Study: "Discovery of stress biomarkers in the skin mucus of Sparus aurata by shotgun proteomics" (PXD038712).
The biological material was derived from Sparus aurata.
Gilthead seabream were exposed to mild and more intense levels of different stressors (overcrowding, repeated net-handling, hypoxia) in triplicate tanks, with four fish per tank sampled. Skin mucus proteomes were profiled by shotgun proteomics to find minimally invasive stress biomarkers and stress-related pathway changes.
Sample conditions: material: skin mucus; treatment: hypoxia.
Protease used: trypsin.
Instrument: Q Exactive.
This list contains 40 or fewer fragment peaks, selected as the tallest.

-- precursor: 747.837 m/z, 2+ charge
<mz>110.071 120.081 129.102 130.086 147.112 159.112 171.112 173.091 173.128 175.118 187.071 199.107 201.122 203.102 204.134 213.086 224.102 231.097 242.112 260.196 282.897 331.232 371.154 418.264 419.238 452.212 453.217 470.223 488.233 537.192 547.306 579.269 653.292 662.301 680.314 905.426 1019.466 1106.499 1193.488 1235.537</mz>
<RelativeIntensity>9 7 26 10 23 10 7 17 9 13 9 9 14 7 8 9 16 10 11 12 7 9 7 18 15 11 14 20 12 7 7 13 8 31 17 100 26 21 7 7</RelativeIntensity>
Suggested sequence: GTTESNPQTC[Carbamidomethyl]PFR (prob. 0.99)
Modified residues: carbamidomethylation on C10
Explained intensity: 52%
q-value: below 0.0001
From protein: Retinoic acid receptor responder protein 2 (LOC115570440, A0A671Y6D7)
Location: 86-98
Organism: Sparus aurata
Residues the ladder does not order: G1-T3, P7-Q8, P11-F12
Annotated peaks: 120.081 Imm-F, 175.118 y1, 203.102 internal-TT, 213.086 internal-TE-H2O, 231.097 internal-TE, 242.112 b3-H2O, 371.154 b4-H2O, 419.238 y3, 453.217 y7++, 579.269 y4, 662.301 y5-H2O, 680.314 y5, 905.426 y7, 1019.466 y8, 1106.499 y9, 1235.537 y10